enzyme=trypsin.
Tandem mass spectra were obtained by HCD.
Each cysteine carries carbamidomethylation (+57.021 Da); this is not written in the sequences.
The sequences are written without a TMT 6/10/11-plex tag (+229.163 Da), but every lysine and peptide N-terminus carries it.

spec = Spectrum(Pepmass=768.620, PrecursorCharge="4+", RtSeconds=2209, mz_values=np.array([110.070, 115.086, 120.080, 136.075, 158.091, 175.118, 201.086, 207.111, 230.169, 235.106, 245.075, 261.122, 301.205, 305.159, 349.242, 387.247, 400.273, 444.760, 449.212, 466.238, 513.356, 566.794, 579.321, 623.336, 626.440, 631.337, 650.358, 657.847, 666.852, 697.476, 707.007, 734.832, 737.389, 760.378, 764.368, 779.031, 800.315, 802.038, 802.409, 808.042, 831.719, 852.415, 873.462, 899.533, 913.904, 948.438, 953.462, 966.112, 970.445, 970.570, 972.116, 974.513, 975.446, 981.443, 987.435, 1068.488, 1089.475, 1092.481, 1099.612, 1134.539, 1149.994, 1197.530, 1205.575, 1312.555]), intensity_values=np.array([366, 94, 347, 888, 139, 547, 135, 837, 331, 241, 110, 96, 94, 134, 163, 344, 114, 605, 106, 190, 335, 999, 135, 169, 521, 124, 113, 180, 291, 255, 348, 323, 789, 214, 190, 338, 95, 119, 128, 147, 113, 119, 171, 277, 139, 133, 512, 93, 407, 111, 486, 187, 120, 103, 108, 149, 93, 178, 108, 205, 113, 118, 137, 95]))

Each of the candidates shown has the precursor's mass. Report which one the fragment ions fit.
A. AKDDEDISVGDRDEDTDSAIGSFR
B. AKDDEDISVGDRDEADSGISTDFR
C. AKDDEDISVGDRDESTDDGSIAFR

(A)

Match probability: 0.99
Labelled peaks:
imm(F) 120.080
y1-NH3 158.091
y1 175.118
internal SF-CO 207.111
whole tag 230.169
internal SF 235.106
internal DE 245.075
b1 301.205
y2-NH3 305.159
b3(2+) 387.247
b4(2+) 444.760
y4-NH3 449.212
y4 466.238
b6(2+) 566.794
y5 579.321
b7(2+) 623.336
y6 650.358
b8-H2O(2+) 657.847
b8(2+) 666.852
b15(3+) 707.007
y13(2+) 734.832
y7 737.389
p-NH3(4+) 764.368
b17(3+) 779.031
b11(2+) 802.409
b18(3+) 808.042
b19(3+) 831.719
y8 852.415
y17(2+) 913.904
y9 953.462
y18(2+) 970.445
y10 1068.488
y20(2+) 1092.481
y21(2+) 1149.994
y11 1197.530
y12 1312.555